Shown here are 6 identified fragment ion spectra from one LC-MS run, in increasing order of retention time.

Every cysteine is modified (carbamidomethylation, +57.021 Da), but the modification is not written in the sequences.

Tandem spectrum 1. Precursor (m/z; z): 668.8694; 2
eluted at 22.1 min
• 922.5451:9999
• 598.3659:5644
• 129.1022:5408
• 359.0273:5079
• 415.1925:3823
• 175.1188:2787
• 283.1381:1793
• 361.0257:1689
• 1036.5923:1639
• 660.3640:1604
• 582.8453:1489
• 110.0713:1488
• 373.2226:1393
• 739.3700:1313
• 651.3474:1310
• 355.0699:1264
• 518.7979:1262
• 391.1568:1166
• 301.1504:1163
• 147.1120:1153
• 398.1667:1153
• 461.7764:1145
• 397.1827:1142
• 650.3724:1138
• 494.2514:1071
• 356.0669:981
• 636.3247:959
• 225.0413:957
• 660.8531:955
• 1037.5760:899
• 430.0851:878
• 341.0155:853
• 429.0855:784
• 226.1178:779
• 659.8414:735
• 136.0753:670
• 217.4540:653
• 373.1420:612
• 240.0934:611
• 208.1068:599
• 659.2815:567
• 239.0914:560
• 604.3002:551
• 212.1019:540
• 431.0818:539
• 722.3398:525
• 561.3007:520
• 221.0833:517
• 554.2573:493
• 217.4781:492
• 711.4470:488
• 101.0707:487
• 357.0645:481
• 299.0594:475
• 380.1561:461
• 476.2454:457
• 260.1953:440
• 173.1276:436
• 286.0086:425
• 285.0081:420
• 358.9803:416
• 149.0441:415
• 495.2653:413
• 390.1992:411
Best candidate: GDKNPNIPKPTR (0.99)
Ion assignments: {"y8": 922.55, "y5": 598.37, "b4": 415.19, "y1": 175.12, "b3-H2O": 283.14, "y9": 1036.59, "y10++": 582.85, "y3": 373.22, "b7": 739.37, "y9++": 518.80, "b3": 301.15, "b4-NH3": 398.17, "y8++": 461.78, "b4-H2O": 397.18, "NP internal": 212.10, "b7-NH3": 722.34, "y6": 711.45}

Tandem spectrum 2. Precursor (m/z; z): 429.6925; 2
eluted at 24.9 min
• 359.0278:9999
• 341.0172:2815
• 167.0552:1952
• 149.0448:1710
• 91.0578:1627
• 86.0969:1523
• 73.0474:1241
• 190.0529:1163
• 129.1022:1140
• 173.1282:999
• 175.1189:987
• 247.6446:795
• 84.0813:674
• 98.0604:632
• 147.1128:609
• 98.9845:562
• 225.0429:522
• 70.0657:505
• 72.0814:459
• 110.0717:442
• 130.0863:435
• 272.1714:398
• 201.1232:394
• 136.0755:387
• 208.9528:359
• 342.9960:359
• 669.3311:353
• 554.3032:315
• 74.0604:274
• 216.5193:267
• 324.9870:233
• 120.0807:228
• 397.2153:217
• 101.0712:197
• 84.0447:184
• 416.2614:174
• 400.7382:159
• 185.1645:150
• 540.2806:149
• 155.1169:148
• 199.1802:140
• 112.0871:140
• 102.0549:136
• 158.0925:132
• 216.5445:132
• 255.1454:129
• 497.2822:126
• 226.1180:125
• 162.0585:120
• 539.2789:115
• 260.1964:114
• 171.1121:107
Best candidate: [+42.0106]-M[+15.9949]DGPQPR (0.90)
Ion assignments: {"b1": 190.05, "y1": 175.12, "Imm-P": 70.07, "y2": 272.17, "y6": 669.33, "y5": 554.30, "Imm-Q": 101.07, "Imm-Q-NH3": 84.04, "Imm-R-NH3": 112.09, "y1-NH3": 158.09, "y2-NH3": 255.15, "y4": 497.28, "a1": 162.06}

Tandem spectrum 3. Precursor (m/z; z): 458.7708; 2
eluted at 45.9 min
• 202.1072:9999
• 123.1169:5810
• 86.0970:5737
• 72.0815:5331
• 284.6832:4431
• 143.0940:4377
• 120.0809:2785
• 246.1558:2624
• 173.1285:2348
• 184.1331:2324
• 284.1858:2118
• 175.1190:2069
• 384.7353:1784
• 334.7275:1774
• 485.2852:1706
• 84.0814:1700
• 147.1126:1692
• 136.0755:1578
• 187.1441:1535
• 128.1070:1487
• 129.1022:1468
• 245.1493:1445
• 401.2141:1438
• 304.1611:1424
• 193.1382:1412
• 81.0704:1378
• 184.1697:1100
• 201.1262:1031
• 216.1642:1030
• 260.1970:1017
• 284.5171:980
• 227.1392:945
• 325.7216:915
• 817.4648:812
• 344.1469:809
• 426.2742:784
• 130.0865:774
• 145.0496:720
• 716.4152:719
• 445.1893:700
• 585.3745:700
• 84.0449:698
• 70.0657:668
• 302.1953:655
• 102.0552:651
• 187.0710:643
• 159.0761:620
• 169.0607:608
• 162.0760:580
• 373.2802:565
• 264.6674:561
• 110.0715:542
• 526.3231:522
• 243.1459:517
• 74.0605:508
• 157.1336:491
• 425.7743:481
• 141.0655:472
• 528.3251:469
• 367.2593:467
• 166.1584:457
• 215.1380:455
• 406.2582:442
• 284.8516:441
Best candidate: VTDDIIIK (0.99)
Ion assignments: {"Imm-L/I": 86.10, "Imm-V": 72.08, "a2": 173.13, "Imm-K-NH3": 84.08, "y1": 147.11, "y1-H2O": 129.10, "y2": 260.20, "y7": 817.46, "DDI internal": 344.15, "y1-NH3": 130.09, "y6": 716.42, "TDDI internal": 445.19, "y3": 373.28, "Imm-T": 74.06}

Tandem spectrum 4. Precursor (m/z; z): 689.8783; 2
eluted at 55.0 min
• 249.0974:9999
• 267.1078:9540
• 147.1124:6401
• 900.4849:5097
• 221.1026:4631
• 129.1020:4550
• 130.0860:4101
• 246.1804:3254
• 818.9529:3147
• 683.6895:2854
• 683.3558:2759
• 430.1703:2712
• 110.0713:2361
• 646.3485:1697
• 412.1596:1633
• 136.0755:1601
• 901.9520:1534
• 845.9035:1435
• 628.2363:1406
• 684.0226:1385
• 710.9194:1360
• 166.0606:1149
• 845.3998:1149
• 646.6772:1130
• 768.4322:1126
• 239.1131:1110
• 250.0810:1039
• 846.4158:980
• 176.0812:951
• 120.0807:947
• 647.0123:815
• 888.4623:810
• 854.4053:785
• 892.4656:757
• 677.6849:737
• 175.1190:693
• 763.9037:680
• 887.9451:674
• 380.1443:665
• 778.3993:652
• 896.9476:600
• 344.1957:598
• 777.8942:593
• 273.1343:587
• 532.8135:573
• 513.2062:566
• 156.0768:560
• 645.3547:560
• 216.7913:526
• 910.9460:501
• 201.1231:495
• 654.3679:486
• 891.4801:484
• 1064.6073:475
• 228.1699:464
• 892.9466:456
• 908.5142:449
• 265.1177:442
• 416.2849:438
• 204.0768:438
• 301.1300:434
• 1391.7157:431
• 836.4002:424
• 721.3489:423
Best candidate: RFSMVIDNGIVK (0.90)
Ion assignments: {"y1": 147.11, "y1-H2O": 129.10, "y1-NH3": 130.09, "y2": 246.18, "Imm-F": 120.08, "y6": 645.35, "y2-H2O": 228.17, "y4": 416.28}

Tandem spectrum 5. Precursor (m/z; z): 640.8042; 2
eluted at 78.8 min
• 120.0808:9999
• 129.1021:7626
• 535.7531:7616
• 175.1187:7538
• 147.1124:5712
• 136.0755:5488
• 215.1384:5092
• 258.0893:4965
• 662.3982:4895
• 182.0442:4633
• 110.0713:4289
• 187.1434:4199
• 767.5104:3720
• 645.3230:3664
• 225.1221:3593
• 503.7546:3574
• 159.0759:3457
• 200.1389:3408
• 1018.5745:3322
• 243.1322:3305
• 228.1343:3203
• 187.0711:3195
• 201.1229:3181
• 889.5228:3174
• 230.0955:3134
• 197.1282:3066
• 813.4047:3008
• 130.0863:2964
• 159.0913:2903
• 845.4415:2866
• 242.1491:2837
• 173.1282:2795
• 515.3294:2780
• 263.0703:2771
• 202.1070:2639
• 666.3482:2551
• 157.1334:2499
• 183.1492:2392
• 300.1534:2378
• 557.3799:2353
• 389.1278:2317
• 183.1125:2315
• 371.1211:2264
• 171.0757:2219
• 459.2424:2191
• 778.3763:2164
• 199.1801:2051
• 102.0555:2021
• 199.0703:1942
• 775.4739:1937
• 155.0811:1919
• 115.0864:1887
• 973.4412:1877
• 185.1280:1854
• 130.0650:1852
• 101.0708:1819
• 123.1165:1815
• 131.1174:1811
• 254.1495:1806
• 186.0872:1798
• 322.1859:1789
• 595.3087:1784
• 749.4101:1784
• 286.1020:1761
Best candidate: [-17.0265]-QVPCFASM[+15.9949]LTK (0.99)
Ion assignments: {"Imm-F": 120.08, "y1-H2O": 129.10, "y9++": 535.75, "y1": 147.11, "y9-CH4SO++": 503.75, "y7": 813.40, "y1-NH3": 130.09, "y6": 666.35, "a2": 183.11, "y8": 973.44, "Imm-Q": 101.07, "y5": 595.31}
Probably co-isolated: DM[+15.9949]ENLFQLVR (2+, m/z 640.82): y1 175.12, b2 263.07, y4 515.33, y5 662.40, y6 775.47, y7 889.52

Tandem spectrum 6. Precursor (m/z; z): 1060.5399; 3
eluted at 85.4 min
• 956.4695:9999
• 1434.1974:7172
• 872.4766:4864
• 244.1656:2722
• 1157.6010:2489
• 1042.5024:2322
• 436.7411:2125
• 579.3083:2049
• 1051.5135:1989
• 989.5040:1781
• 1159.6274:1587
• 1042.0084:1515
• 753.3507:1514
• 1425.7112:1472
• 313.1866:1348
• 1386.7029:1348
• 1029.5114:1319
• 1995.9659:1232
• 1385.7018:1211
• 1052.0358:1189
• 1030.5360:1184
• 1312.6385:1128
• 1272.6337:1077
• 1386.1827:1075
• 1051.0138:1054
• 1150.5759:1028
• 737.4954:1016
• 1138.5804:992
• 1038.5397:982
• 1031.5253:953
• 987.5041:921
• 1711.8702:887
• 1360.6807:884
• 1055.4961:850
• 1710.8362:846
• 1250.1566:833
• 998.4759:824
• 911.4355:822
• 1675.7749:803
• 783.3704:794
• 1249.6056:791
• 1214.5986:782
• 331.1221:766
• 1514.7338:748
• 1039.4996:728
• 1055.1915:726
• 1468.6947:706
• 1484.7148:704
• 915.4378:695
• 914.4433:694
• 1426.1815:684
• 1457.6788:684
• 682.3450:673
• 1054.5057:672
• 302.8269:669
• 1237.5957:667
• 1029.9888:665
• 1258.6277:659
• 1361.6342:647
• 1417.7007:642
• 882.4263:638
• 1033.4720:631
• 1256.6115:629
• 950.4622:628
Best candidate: VNVPGSQAQLKEVWEELDGLDPNRFNPK (0.90)
Ion assignments: {"y16-NH3++": 956.47, "y25++": 1434.20, "y7": 872.48, "y2": 244.17, "y10": 1157.60, "y7++": 436.74, "y10++": 579.31, "y26+++": 989.50, "y25-NH3++": 1425.71, "b3": 313.19, "y12 isotope": 1386.70, "y17++": 1029.51, "y12": 1385.70, "y11": 1272.63, "b19-H2O++": 1031.53, "y8": 987.50, "y13": 1514.73, "y15++": 915.44, "b7": 682.35}

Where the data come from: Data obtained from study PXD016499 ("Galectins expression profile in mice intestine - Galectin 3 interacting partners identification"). organism=Mus musculus. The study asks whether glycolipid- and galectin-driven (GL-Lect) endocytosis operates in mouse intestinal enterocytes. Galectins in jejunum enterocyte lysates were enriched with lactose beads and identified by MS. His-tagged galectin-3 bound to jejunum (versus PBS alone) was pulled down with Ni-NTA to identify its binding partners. Conditions of this sample: strain: C57BL/6; material: jejunum enterocytes. Enzyme: trypsin. Fragment ions were generated by HCD.